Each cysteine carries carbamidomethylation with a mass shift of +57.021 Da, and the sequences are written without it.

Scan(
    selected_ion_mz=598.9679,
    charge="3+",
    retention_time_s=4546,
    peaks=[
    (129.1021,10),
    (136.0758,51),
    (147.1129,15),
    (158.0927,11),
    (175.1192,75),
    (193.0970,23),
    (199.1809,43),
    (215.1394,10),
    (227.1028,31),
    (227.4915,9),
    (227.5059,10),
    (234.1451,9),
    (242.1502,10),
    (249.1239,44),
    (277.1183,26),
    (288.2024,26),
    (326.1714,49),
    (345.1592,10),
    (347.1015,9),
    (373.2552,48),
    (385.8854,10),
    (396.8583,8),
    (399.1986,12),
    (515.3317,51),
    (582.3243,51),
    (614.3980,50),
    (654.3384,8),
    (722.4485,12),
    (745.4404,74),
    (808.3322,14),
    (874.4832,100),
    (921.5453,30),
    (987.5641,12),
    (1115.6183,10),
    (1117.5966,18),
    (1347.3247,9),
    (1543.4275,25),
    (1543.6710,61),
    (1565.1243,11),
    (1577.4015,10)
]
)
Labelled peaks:
y7	874.48
y1	175.12
y6	745.44
imm Y	136.08
y4	515.33
y5	614.40
y2	288.20
a2	193.10
b8	808.33
y8	987.56
y1-NH3	158.09
ALG internal	242.15
y10	1115.62
CAL internal	345.16
DCA internal	347.10
Shortlist: {"GYDCALGAIEMVNLIR": 0.99}
Modifications: only the fixed ones; Formula: C77H127N21O24S2; Calculated mass: 1793.8804 Da; Intensity explained: 48%; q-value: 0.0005; Source protein: 6,7-dimethyl-8-ribityllumazine synthase (ribE, A0A0B7H009); Observed mass: 1793.882 Da

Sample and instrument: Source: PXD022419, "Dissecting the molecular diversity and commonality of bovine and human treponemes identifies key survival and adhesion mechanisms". Experimental condition: organism: Treponema phagedenis; material: cell pellet. Proteolysis: trypsin. Source instrument: Q Exactive.